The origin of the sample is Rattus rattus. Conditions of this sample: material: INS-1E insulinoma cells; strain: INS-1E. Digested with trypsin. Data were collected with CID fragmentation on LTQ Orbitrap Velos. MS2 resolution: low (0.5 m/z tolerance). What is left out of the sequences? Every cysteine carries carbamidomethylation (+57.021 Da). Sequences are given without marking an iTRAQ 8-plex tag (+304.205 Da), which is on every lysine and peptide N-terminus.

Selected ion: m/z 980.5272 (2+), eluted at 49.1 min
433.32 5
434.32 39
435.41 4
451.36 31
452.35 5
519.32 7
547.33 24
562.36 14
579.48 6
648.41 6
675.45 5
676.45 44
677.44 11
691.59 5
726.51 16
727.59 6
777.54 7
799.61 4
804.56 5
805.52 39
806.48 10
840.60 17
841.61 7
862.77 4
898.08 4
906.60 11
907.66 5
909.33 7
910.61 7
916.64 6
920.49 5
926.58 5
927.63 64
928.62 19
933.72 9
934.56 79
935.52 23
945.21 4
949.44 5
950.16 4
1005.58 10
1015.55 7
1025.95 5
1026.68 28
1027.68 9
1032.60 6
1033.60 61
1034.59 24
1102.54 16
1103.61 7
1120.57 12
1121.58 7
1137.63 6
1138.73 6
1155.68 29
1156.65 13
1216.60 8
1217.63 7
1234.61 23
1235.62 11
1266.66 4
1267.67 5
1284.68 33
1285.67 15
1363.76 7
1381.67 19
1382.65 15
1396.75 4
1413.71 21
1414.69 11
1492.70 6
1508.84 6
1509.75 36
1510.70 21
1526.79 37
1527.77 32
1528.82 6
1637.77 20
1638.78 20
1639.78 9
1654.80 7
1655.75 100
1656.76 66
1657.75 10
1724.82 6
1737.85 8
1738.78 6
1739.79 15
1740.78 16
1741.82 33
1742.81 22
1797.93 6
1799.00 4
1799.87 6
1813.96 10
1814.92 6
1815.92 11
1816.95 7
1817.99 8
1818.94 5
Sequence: ELEEEVSNFQK, probability 0.99
Elemental formula: C72[13C]14H138N20[15N]2O29 | Explained intensity: 66% | Bond coverage: 10 of 10 | Source protein: Septin-11 (Septin11, B3GNI6) | Position in protein: 387-397
Annotation: 433.32 = y1-H2O | 434.32 = b1 | 435.41 = b1 iso1 | 451.36 = y1 | 452.35 = y1 iso1 | 519.32 = a2 | 547.33 = b2 | 562.36 = y2-NH3 | 579.48 = y2 | 648.41 = a3 | 676.45 = b3 | 677.44 = b3 iso1 | 726.51 = y3 | 727.59 = y3 iso1 | 777.54 = a4 | 805.52 = b4 | 806.48 = b4 iso1 | 840.60 = y4 | 841.61 = y4 iso1 | 910.61 = y5-NH3 | 916.64 = b5-H2O | 927.63 = y5 | 928.62 = y5 iso1 | 934.56 = b5 | 935.52 = b5 iso1 | 1005.58 = a6 | 1015.55 = b6-H2O | 1026.68 = y6 | 1027.68 = y6 iso1 | 1033.60 = b6 | 1034.59 = b6 iso1 | 1102.54 = b7-H2O | 1120.57 = b7 | 1121.58 = b7 iso1 | 1137.63 = y7-H2O | 1155.68 = y7 | 1156.65 = y7 iso1 | 1216.60 = b8-H2O | 1234.61 = b8 | 1235.62 = b8 iso1 | 1266.66 = y8-H2O | 1267.67 = y8-NH3 | 1284.68 = y8 | 1285.67 = y8 iso1 | 1363.76 = b9-H2O | 1381.67 = b9 | 1382.65 = b9 iso1 | 1396.75 = y9-NH3 | 1413.71 = y9 | 1414.69 = y9 iso1 | 1492.70 = b10-NH3 | 1508.84 = y10-H2O | 1509.75 = b10 | 1510.70 = b10 iso1 | 1526.79 = y10 | 1527.77 = y10 iso1